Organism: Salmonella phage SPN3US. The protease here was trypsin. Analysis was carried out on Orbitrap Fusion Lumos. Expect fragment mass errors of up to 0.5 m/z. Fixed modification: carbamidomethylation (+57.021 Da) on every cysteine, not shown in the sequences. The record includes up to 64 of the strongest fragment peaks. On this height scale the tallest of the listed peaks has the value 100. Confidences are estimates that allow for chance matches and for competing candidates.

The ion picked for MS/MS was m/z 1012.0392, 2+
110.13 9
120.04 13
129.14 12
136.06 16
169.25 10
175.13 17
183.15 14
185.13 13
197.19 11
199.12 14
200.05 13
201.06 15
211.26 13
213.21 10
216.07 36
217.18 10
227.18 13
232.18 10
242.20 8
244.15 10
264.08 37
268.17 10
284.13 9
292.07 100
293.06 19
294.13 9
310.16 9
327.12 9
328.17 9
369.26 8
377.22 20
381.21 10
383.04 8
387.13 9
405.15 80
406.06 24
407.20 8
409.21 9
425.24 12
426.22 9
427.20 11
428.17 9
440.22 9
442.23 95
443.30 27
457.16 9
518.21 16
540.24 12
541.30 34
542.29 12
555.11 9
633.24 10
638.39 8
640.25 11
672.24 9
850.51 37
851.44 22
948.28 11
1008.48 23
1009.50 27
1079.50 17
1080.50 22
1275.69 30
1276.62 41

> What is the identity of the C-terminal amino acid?
Arginine (R).

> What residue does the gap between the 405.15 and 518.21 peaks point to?
Here the gap is 113.06, a match for leucine or isoleucine (L/I) with its residue mass of 113.08.

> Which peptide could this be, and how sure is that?
CMIIDDPVAGTPLVVPLGR (99%)

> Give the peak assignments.
175.13 [y1+] | 232.18 [y2+] | 442.23 [y4+] | 541.30 [y5+] | 640.25 [y6+] | 850.51 [y8+] | 1008.48 [y10+] | 1079.50 [y11+] | 1275.69 [y13+] | 638.39 [y13++] | 292.07 [b2+] | 405.15 [b3+] | 518.21 [b4+] | 633.24 [b5+] | 327.12 [y3-H2O+] | 328.17 [y3-NH3+] | 425.24 [y4-NH3+] | 387.13 [b3-H2O+] | 264.08 [a2+] | 377.22 [a3+] | 406.06 [b3+ M+1] | 443.30 [y4+ M+1] | 542.29 [y5+ M+1] | 851.44 [y8+ M+1]

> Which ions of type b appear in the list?
b2, b3, b4 and b5.

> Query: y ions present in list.
y1, y2, y4, y5, y6, y8, y10, y11 and y13.

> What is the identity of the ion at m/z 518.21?
It is b4+ at m/z 518.21: the first 4 residues (CMII), charge 1+.

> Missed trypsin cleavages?
No.